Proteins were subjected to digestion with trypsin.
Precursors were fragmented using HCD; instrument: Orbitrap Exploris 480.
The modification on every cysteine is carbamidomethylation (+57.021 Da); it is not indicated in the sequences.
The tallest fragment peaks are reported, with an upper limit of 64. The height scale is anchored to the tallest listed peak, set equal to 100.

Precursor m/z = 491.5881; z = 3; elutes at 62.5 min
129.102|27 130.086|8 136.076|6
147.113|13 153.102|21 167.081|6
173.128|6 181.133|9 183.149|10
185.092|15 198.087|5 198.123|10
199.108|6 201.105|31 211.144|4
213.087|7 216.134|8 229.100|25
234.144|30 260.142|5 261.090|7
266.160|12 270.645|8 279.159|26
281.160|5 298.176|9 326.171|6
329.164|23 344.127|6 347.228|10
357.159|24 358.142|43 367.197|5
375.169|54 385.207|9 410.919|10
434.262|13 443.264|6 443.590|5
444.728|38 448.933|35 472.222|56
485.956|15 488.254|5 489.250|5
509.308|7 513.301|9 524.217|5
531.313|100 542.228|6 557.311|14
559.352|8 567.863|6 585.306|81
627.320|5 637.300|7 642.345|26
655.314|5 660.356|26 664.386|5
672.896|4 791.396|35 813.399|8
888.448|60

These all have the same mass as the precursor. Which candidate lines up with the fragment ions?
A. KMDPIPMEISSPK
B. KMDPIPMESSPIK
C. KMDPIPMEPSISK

C, peptide KMDPIPMEPSISK. Ion matches (b and y): 12 for A, 12 for B and 15 for C.

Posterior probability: 0.99
Fragment assignments: 147.113 is y1, 234.144 is y2, 347.228 is y3, 434.262 is y4, 531.313 is y5, 266.160 is y5 2+, 660.356 is y6, 791.396 is y7, 888.448 is y8, 444.728 is y8 2+, 260.142 is b2, 375.169 is b3, 472.222 is b4, 585.306 is b5, 813.399 is b7, 129.102 is y1-H2O, 130.086 is y1-NH3, 216.134 is y2-H2O, 513.301 is y5-H2O, 642.345 is y6-H2O, 357.159 is b3-H2O, 358.142 is b3-NH3, 655.314 is b12-NH3 2+, 557.311 is a5, 167.081 is int PS-H2O, 183.149 is int PI-CO, 185.092 is int PS, 201.105 is int PM-CO, 211.144 is int PI, 213.087 is int DP, 229.100 is int PM, 261.090 is int ME, 298.176 is int PSI, 326.171 is int DPI, 344.127 is int MDP, 385.207 is int PSIS, 542.228 is int PMEPS